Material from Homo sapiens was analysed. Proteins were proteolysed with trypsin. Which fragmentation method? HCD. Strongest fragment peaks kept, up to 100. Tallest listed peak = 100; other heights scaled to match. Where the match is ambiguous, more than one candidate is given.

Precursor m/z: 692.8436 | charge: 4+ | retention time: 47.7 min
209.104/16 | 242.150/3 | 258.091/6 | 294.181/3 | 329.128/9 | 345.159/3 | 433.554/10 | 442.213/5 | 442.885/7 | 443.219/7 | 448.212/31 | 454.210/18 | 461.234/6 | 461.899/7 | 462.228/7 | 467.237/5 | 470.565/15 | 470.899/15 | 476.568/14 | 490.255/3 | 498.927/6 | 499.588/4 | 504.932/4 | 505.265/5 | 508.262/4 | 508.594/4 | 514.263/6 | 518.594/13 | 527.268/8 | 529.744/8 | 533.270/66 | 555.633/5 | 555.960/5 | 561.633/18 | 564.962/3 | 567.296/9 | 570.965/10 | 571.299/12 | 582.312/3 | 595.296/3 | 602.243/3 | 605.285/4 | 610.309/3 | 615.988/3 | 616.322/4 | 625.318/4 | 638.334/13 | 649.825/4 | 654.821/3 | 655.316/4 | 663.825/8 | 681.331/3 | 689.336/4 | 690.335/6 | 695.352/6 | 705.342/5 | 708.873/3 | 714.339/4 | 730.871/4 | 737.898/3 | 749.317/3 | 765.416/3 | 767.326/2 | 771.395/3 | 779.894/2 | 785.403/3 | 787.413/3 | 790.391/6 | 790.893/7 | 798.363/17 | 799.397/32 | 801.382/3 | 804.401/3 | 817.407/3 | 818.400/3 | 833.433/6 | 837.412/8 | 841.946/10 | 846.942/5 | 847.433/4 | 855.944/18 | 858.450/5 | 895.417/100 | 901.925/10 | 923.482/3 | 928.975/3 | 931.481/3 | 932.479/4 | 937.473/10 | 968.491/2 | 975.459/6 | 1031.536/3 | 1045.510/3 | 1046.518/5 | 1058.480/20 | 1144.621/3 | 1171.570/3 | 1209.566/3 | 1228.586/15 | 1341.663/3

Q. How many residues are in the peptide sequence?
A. 24 amino acid residues.

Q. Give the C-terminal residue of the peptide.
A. It is lysine (K).

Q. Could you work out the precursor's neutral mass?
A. 2767.345 Da, calculated as (m/z − 1.00728) × 4.

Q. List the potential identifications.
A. HAGSLTNHRQSHTLGIYPC(+57.02)AIC(+57.02)FK
Certainty: 99%

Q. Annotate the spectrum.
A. {"209.104": "b2", "258.091": "internal PC(+57.02)", "294.181": "y2", "329.128": "internal PC(+57.02)A", "345.159": "internal C(+57.02)AI", "442.213": "internal PC(+57.02)AI", "442.885": "b12+++", "443.219": "b12+++ 13C", "448.212": "y7++", "454.210": "y3", "476.568": "b13+++", "514.263": "b14+++", "527.268": "y13+++", "529.744": "y8++", "533.270": "b15+++", "570.965": "b16+++", "571.299": "b16+++ 13C", "595.296": "b11++", "602.243": "internal PC(+57.02)AIC(+57.02)", "625.318": "b17+++", "638.334": "y5", "654.821": "b12-H2O++", "655.316": "b12-NH3++", "663.825": "b12++", "681.331": "b7", "705.342": "b13-H2O++", "790.391": "y13++", "790.893": "b15-NH3++", "798.363": "y6", "799.397": "b15++", "846.942": "b16-H2O++", "847.433": "b16-NH3++", "855.944": "b16++", "895.417": "y7", "937.473": "b17++", "1058.480": "y8", "1171.570": "y9", "1228.586": "y10", "1341.663": "y11"}

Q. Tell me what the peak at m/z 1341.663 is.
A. The peak at m/z 1341.663 is assigned to y11, which represents the last 11 residues (LGIYPCAICFK), charge 1+.

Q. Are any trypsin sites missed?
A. n = 1; after R9.

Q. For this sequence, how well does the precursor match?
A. The expected m/z is 692.8432, making the error +0.6 ppm.

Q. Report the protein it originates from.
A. Zinc finger protein 646 (ZNF646, O15015), residues 250 to 273.